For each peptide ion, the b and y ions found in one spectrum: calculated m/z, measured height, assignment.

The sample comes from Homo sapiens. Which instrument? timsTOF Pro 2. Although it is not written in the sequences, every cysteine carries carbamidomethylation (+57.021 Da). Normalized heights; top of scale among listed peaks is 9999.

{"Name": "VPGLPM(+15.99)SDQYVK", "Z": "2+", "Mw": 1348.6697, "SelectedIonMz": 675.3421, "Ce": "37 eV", "x": [254.150, 367.234, 739.362, 813.381, 886.398, 983.450, 1104.503, 1153.556], "height": [4152, 5507, 3813, 6948, 4406, 9999, 6865, 5590], "ann": ["b3", "b4", "y6", "b8", "y7", "y8", "b10", "y10"]}

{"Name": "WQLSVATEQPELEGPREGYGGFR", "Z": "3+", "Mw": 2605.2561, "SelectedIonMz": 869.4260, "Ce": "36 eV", "x": [315.145, 428.229, 515.261, 612.791, 614.330, 656.315, 685.367, 733.855, 782.381, 785.358, 846.410, 910.932, 911.460, 961.456, 996.974, 1046.508, 1090.024, 1146.566, 1210.596], "height": [9999, 3532, 3593, 4550, 4370, 2575, 2156, 2096, 5268, 5629, 4731, 5571, 2634, 3232, 7846, 9638, 5507, 7724, 4670], "ann": ["b2", "b3", "b4", "y11^2+", "b5", "y6", "b6", "y13^2+", "y14^2+", "y7", "y15^2+", "y16^2+", "b16^2+", "y17^2+", "y18^2+", "y19^2+", "y20^2+", "y21^2+", "y22^2+"]}

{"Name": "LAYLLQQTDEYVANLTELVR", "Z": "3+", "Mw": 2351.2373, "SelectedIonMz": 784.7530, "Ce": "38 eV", "x": [348.192, 461.276, 516.314, 574.360, 589.332, 617.362, 730.446, 830.477, 844.489, 915.526, 1014.594, 1175.594, 1177.658, 1338.658, 1522.775], "height": [5205, 7548, 2959, 1122, 9999, 9184, 5205, 4897, 5307, 9286, 9286, 5712, 3264, 2142, 1224], "ann": ["b3", "b4", "y4", "b5", "y10^2+", "y5", "y6", "b7", "y7", "y8", "y9", "b10", "y10", "b11", "y13"]}

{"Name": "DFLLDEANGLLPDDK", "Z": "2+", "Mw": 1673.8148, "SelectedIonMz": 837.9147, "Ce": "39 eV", "x": [263.103, 376.187, 377.167, 474.219, 489.271, 587.304, 604.298, 757.409, 804.377, 871.452, 918.420, 942.489, 975.442, 1071.532, 1088.526, 1186.559, 1201.610, 1299.643], "height": [8246, 4741, 9999, 7836, 5156, 6596, 7939, 4331, 4948, 1959, 3813, 4021, 5463, 2474, 1959, 6801, 3506, 5771], "ann": ["b2", "b3", "y3", "y4", "b4", "y5", "b5", "y7", "b7", "y8", "b8", "y9", "b9", "y10", "b10", "y11", "b11", "y12"]}

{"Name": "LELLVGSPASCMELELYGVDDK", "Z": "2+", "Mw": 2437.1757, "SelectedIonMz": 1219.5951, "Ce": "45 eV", "x": [469.302, 533.257, 568.370, 809.404, 967.546, 1051.531], "height": [6611, 9999, 4194, 9516, 3064, 7416], "ann": ["b4", "y5", "b5", "y7", "b10", "y9"]}

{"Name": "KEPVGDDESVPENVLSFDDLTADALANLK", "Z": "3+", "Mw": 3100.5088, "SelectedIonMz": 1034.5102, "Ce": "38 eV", "x": [260.197, 355.198, 374.240, 445.277, 454.266, 558.361, 629.398, 630.328, 641.794, 698.815, 703.862, 741.341, 744.425, 747.378, 748.349, 803.920, 804.891, 815.462, 848.407, 853.454, 870.384, 916.510, 921.941, 957.416, 979.455, 1023.523, 1029.594, 1036.968, 1056.484, 1093.510, 1144.034, 1144.621, 1179.553, 1181.095, 1259.648, 1272.585, 1282.580, 1324.632, 1329.127, 1364.645, 1396.623, 1406.716, 1421.667, 1422.693, 1493.748, 1495.691, 1606.832, 1608.775, 1695.807], "height": [3396, 3144, 3396, 3962, 5410, 5659, 2390, 2956, 5283, 6982, 3584, 629, 1636, 2641, 9745, 3584, 5156, 4025, 5029, 4904, 4465, 4401, 5219, 1510, 5849, 9306, 4277, 3144, 9999, 1824, 2201, 4465, 3711, 2138, 2829, 4465, 1321, 2390, 3523, 4528, 2578, 3144, 2075, 3396, 3459, 2514, 3332, 2138, 566], "ann": ["y2", "b3", "y3", "y4", "b4", "y5", "y6", "y12^2+", "b12^2+", "b13^2+", "y13^2+", "b7", "y7", "y14^2+", "b14^2+", "y15^2+", "b15^2+", "y8", "b16^2+", "y16^2+", "b8", "y9", "b17^2+", "b9", "b18^2+", "y19^2+", "y10", "b19^2+", "b10", "b20^2+", "b21^2+", "y11", "b22^2+", "y22^2+", "y12", "b24^2+", "b12", "y25^2+", "b25^2+", "b26^2+", "b13", "y13", "b27^2+", "y27^2+", "y14", "b14", "y15", "b15", "b16"]}

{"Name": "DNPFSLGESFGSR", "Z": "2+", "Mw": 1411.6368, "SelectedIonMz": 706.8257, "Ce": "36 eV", "x": [230.077, 319.172, 327.130, 466.241, 474.198, 553.273, 682.315, 731.336, 739.337, 852.421, 939.453, 1086.521, 1183.574], "height": [2303, 3454, 9999, 2303, 4292, 3037, 3718, 1413, 8324, 4240, 9423, 7070, 471], "ann": ["b2", "y3", "b3", "y4", "b4", "y5", "y6", "b7", "y7", "y8", "y9", "y10", "y11"]}